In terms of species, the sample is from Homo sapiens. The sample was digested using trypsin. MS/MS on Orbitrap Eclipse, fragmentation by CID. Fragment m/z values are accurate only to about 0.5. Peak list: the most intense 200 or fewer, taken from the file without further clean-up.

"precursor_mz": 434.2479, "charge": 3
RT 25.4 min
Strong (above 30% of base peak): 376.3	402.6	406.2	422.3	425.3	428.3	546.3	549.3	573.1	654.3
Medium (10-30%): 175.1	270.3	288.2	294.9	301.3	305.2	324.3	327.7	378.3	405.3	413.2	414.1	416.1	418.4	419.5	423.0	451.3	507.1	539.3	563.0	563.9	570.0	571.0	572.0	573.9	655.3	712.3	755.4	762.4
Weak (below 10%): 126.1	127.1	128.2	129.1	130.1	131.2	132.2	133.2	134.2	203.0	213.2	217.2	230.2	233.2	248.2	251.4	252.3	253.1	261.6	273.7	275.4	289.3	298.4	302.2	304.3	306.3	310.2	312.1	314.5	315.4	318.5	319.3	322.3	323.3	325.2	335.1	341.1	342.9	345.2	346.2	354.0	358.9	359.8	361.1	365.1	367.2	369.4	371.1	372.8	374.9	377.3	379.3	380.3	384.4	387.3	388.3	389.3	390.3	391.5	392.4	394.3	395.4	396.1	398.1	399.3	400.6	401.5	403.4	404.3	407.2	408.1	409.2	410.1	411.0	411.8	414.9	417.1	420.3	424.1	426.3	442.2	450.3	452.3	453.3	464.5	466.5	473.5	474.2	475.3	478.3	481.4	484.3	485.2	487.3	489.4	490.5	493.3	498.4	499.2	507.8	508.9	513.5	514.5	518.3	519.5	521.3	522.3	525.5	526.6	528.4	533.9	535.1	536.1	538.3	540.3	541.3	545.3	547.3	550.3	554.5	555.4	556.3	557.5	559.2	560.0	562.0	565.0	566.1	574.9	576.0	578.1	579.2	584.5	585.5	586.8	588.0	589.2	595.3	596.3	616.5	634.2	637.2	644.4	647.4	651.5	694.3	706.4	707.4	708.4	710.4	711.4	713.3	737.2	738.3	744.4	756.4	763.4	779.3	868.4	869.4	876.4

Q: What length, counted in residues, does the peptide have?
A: 8 residues in total.

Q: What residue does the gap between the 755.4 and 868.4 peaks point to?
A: The spacing comes out at 113.0. That corresponds to leucine or isoleucine (L/I), residue mass 113.1.

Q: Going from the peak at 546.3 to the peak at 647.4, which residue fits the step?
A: They sit 101.1 apart, and that matches threonine (T) (residue mass 101.0).

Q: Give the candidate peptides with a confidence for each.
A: (+304.21)-QLTDNHIR
Conf.: high, 99%

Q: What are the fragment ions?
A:
- 428.3: prec-H2O+++
- 425.3: y3
- 654.3: y5
- 546.3: b2
- 405.3: a1
- 270.3: y4++ or y2-H2O
- 563.9: b7++
- 539.3: y4
- 378.3: y6++
- 755.4: y6
- 288.2: y2
- 762.4: b4
- 327.7: y5++
- 175.1: y1
- 655.3: y5 13C
- 647.4: b3
- 547.3: b2 13C
- 756.4: y6 13C
- 876.4: b5
- 540.3: y4 13C
- 426.3: y3 13C
- 763.4: b4 13C
- 868.4: y7
- 869.4: y7 13C